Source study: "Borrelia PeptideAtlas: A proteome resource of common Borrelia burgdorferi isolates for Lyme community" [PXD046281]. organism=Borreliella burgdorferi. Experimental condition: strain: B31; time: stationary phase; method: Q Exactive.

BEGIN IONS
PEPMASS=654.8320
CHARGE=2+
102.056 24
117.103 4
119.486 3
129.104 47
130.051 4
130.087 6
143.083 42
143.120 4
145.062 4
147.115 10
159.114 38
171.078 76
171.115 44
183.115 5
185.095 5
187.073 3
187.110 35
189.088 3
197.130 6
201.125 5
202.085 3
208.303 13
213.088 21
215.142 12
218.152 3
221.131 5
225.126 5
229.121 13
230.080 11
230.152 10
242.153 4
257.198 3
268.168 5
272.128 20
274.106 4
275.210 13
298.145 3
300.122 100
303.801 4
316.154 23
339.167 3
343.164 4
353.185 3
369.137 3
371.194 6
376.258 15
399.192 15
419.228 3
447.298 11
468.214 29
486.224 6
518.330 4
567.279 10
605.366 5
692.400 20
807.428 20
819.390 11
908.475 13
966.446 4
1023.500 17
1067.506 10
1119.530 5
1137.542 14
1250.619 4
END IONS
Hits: no peptide assigned
Neutral mass: 1307.649 Da